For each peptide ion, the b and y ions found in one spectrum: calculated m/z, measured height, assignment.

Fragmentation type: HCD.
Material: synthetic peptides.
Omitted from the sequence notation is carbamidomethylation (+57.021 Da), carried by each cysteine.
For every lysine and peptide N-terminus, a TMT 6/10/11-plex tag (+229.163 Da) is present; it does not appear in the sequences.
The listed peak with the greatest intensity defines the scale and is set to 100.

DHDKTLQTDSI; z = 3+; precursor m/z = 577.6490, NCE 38
110.0706 4 immonium H
132.1019 27 y1
219.1339 45 y2
241.6317 8 b2++
299.1451 14 b3++
345.1971 21 b1
477.7741 38 b4++
482.2561 7 b2
528.2979 85 b5++
584.8400 100 b6++
597.2830 29 b3
648.8693 70 b7++
699.3931 10 b8++
756.9066 76 b9++
800.4225 11 b10++

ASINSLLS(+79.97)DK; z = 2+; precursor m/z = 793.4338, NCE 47
301.2073 73 b1
376.2757 95 y1
388.2393 100 b2
491.3027 10 y2
501.3234 27 b3
615.3663 45 b4
702.3984 37 b5
815.4824 11 b6
928.5665 3 b7

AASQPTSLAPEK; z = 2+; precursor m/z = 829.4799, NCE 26
301.2073 21 b1
372.2444 25 b2
376.2757 32 y1
459.2765 23 b3
505.3183 2 y2
536.3160 3 y8++
587.3350 98 b4
600.3453 1 y9++
602.3711 100 y3
673.4082 40 y4
679.3799 1 y11++
684.3878 2 b5
785.4355 10 b6
786.4922 11 y5
872.4675 12 b7
873.5243 11 y6
974.5720 4 y7
985.5516 23 b8
1056.5887 47 b9
1071.6248 75 y8
1199.6833 6 y9
1282.6841 9 b11
1286.7153 11 y10
1357.7524 8 y11

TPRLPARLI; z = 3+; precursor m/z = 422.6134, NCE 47
132.1019 9 y1
245.1860 7 y2
285.1921 2 y5++
292.6895 53 b3++
331.2179 100 b1
349.2315 11 b4++
397.7579 6 b5++
401.2871 8 y3
419.7847 13 y7++
433.2765 7 b6++
468.3111 4 y8++
472.3242 13 y4
569.3770 42 y5
584.3718 1 b3
682.4610 8 y6

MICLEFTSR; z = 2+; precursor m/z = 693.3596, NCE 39
175.1190 100 y1
262.1510 18 y2
361.2107 92 b1
363.1987 13 y3
474.2948 43 b2
510.2671 49 y4
634.3254 59 b3
639.3097 9 y5
747.4095 31 b4
752.3937 11 y6
876.4521 73 b5
912.4244 26 y7
1023.5204 12 b6
1025.5084 27 y8
1211.6002 9 b8